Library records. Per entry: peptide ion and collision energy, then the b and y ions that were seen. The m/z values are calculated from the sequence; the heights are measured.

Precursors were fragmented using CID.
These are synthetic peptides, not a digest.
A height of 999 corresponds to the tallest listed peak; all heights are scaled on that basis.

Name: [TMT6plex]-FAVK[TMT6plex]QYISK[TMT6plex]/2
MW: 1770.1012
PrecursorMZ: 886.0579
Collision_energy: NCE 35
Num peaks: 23
376.276 695 y1
377.239 402 b1
448.276 317 b2
452.805 73 b4 2+
463.308 548 y2
516.834 85 b5 2+
547.344 280 b3
576.392 317 y3
598.366 244 b6 2+
612.889 183 y6 2+
654.908 305 b7 2+
662.424 256 y7 2+
697.942 707 y8 2+
739.455 475 y4
867.514 999 y5
904.602 426 b4
1032.661 353 b5
1195.724 390 b6
1224.772 646 y6
1308.808 597 b7
1323.840 207 y7
1394.877 426 y8
1395.840 609 b8

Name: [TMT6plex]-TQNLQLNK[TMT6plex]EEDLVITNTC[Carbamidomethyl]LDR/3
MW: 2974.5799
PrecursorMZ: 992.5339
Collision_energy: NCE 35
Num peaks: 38
440.203 21 y7 2+
459.276 42 b2
563.261 42 y4
573.319 42 b3
602.821 42 y10 2+
664.308 42 y5
686.403 125 b4
699.927 83 b8 2+
724.856 42 y12 2+
764.448 125 b9 2+
778.351 104 y6
789.377 21 y13 2+
814.462 187 b5
828.970 166 b10 2+
879.399 208 y7
886.483 999 b11 2+
927.546 312 b6
943.025 645 b12 2+
968.006 125 y14 2+
1025.028 83 y15 2+
1041.589 83 b7
1049.101 395 b14 2+
1081.570 62 y16 2+
1091.551 62 y9
1099.625 62 b15 2+
1145.599 62 y17 2+
1202.141 83 y18 2+
1204.635 520 y10
1207.171 83 b17 2+
1259.163 21 y19 2+
1287.186 62 b18 2+
1319.662 104 y11
1323.192 42 y20 2+
1343.728 21 b19 2+
1401.241 416 b20 2+
1448.705 62 y12
1577.748 21 y13
1656.932 42 b10

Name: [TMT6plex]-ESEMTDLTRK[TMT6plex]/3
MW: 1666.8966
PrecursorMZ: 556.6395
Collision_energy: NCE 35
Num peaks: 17
188.642 10 y1 2+
317.216 10 y3 2+
359.213 40 b1
373.758 999 y4 2+
376.276 140 y1
431.271 20 y5 2+
446.245 20 b2
575.287 140 b3
611.837 20 y8 2+
633.424 20 y3
646.821 50 b9 2+
655.353 330 y9 2+
706.328 70 b4
746.509 50 y4
807.376 30 b5
922.403 410 b6
1035.487 20 b7

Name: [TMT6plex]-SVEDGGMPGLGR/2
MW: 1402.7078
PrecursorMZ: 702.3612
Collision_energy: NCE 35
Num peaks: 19
317.202 70 b1
345.224 10 y3
402.246 10 y4
416.271 50 b2
499.299 150 y5
545.313 130 b3
630.339 40 y6
660.340 999 b4
687.361 60 y7
717.362 20 b5
744.382 969 y8
774.383 120 b6
859.409 130 y9
905.424 330 b7
988.452 90 y10
1059.498 40 b9
1087.520 60 y11
1172.582 30 b10
1229.603 40 b11

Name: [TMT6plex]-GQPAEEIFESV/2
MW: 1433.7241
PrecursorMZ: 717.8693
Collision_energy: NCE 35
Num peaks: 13
287.192 37 b1
334.161 55 y3
415.250 240 b2
481.229 315 y4
583.340 74 b4
594.313 167 y5
712.383 74 b5
841.425 278 b6
852.399 37 y7
954.509 999 b7
1020.488 148 y9
1101.578 296 b8
1230.620 148 b9

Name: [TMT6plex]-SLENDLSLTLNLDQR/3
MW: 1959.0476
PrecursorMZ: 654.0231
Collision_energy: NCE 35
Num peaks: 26
303.178 217 y2
317.202 11 b1
379.711 11 y6 2+
418.204 337 y3
430.286 65 b2
486.777 98 y8 2+
530.293 109 y9 2+
531.289 228 y4
559.329 54 b3
586.835 174 y10 2+
644.349 445 y11 2+
645.331 999 y5
673.372 43 b4
701.370 22 y12 2+
758.416 326 y6
765.892 22 y13 2+
788.399 174 b5
822.434 33 y14 2+
859.463 337 y7
901.483 380 b6
972.547 65 y8
988.515 98 b7
1059.579 87 y9
1101.599 119 b8
1202.647 43 b9
1315.731 11 b10

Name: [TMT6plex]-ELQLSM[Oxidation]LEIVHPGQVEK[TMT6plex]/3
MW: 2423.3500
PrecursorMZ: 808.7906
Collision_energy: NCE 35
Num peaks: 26
376.276 227 y1
443.763 91 y6 2+
472.297 45 b2
505.318 91 y2
512.293 91 y7 2+
561.827 45 y8 2+
600.355 91 b3
604.387 91 y3
618.369 91 y9 2+
713.440 136 b4
732.445 91 y4
739.432 91 y11 2+
769.926 227 b11 2+
789.467 227 y5
800.472 227 b5
846.963 45 b13 2+
886.520 999 y6
947.507 91 b6
960.527 45 b15 2+
1023.578 136 y7
1025.048 136 b16 2+
1033.579 91 y16 2+
1122.647 45 y8
1189.634 91 b8
1302.718 45 b9
1401.786 182 b10

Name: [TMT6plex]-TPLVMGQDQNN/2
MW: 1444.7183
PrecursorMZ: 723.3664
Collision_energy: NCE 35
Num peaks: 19
247.104 60 y2
331.218 270 b1
375.162 30 y3
428.271 20 b2
490.189 140 y4
541.355 430 b3
618.248 110 y5
640.423 999 b4
675.269 569 y6
771.464 589 b5
806.310 659 y7
828.485 110 b6
905.378 330 y8
956.544 290 b7
1018.462 30 y9
1071.571 80 b8
1115.515 260 y10
1199.629 220 b9
1313.672 10 b10

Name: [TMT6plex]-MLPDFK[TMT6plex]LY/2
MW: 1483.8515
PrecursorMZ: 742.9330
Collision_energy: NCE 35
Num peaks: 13
361.211 549 b1
474.295 579 b2
506.289 40 y6 2+
562.831 370 y7 2+
571.348 40 b3
595.854 470 b6 2+
652.423 859 y3
686.374 679 b4
799.492 699 y4
833.443 40 b5
914.518 50 y5
1011.571 999 y6
1124.655 240 y7